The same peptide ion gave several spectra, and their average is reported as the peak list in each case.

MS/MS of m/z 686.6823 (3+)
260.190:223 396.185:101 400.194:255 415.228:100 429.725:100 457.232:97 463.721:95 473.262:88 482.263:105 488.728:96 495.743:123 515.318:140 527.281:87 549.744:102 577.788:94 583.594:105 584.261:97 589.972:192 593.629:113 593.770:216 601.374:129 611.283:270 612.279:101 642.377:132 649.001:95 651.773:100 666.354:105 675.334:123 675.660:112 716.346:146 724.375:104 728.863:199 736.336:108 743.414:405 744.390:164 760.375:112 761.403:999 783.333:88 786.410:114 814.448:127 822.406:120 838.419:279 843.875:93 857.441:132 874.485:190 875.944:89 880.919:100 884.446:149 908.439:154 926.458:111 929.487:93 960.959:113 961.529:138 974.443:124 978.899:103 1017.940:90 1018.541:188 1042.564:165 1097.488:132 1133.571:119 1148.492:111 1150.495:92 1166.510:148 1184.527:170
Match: VYHPNINSN(+0.98)GSIC(+57.02)LDILK, fairly high
Chemical formula: C90H144N24O29S
Calculated monoisotopic mass: 2057.0252 Da
Backbone bonds with an ion: 11 of 17
What each peak is: {"260.190": "y2", "400.194": "b3", "584.261": "b11-NH3 2+", "601.374": "y5", "611.283": "b5", "612.279": "b5 isotope", "724.375": "b6", "743.414": "y6-H2O", "744.390": "y6-NH3", "761.403": "y6", "838.419": "b7", "857.441": "y7-NH3", "874.485": "y7", "908.439": "b8-NH3", "961.529": "y8", "1018.541": "y9", "1097.488": "b10", "1133.571": "y10", "1166.510": "b11-H2O", "1184.527": "b11"}

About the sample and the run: The specimen is from Zea mays. The fragmentation method was CID.